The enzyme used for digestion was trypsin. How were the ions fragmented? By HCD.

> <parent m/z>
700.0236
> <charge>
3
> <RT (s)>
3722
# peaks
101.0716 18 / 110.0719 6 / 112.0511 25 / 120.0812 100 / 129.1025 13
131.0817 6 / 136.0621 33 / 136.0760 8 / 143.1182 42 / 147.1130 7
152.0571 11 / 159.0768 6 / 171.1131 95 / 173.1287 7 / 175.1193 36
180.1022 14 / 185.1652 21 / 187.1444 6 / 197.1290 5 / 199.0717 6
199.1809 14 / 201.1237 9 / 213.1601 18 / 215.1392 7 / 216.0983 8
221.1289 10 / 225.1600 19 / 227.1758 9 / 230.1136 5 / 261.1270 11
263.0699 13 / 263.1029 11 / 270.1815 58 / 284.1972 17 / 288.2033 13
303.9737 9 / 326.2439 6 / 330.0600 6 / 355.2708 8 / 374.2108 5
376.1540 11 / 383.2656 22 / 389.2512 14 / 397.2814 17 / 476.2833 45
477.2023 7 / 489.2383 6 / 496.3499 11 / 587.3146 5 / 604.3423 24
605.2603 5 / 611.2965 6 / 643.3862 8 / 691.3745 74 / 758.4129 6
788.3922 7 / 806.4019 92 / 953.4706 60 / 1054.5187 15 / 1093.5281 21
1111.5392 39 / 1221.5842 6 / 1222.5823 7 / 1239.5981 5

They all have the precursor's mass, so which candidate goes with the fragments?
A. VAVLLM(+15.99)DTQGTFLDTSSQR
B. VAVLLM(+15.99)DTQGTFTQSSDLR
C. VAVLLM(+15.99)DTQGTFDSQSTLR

(C)
Ion types: b and y; matched: 12 for A, 13 for B and 17 for C.

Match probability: 99%
Peak labels:
- 101.0716: imm(Q)
- 120.0812: imm(F)
- 131.0817: int. GT-CO
- 143.1182: a2
- 159.0768: int. GT
- 171.1131: b2
- 175.1193: y1
- 185.1652: int. VL-CO
- 187.1444: int. TL-CO
- 197.1290: int. TL-H2O
- 199.1809: int. LL-CO
- 213.1601: int. VL
- 215.1392: int. TL
- 216.0983: int. SQ
- 227.1758: int. LL
- 230.1136: int. TQ
- 261.1270: int. LM(+15.99)
- 263.0699: int. M(+15.99)D
- 263.1029: int. FD
- 270.1815: b3
- 284.1972: int. AVL
- 288.2033: y2
- 326.2439: int. VLL
- 355.2708: a4
- 374.2108: int. LLM(+15.99)
- 376.1540: int. LM(+15.99)D
- 383.2656: b4
- 389.2512: y3
- 397.2814: int. AVLL
- 476.2833: y4
- 477.2023: int. LM(+15.99)DT
- 489.2383: int. LLM(+15.99)D
- 496.3499: b5
- 587.3146: y5-NH3
- 604.3423: y5
- 611.2965: y11-H2O^2
- 643.3862: b6
- 691.3745: y6
- 758.4129: b7
- 788.3922: y7-H2O
- 806.4019: y7
- 953.4706: y8
- 1054.5187: y9
- 1093.5281: y10-H2O
- 1111.5392: y10
- 1221.5842: y11-H2O
- 1222.5823: y11-NH3
- 1239.5981: y11